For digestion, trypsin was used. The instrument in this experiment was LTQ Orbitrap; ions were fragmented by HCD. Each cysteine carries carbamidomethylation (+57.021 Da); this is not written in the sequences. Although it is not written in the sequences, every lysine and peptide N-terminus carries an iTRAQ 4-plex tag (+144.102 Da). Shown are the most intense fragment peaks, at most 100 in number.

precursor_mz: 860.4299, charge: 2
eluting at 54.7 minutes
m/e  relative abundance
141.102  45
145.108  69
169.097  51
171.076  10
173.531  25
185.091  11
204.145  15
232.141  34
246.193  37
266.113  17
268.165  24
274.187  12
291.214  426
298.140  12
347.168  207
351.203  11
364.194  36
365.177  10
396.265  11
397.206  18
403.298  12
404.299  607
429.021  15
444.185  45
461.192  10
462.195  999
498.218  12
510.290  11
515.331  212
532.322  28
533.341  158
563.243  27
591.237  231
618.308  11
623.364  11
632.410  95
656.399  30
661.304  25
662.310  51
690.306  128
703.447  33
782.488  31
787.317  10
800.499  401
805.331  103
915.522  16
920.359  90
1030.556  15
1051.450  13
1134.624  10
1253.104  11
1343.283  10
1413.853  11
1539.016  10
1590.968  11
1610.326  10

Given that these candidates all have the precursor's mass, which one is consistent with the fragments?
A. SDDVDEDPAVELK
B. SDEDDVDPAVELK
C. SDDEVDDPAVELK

C: SDDEVDDPAVELK. How many b and y ions match? 12 for A, 12 for B and 15 for C.

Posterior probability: 99%
Fragment annotation:
141.102	internal-PA-CO
145.108	whole tag
169.097	internal-PA
204.145	a1
232.141	b1
268.165	internal-PAV
274.187	y1-NH3
291.214	y1
347.168	b2
397.206	internal-PAVE
404.299	y2
444.185	b3-H2O
462.195	b3
510.290	internal-PAVEL
515.331	y3-H2O
533.341	y3
563.243	a4
591.237	b4
632.410	y4
662.310	a5
690.306	b5
703.447	y5
782.488	y6-H2O
787.317	b6-H2O
800.499	y6
805.331	b6
915.522	y7
920.359	b7
1030.556	y8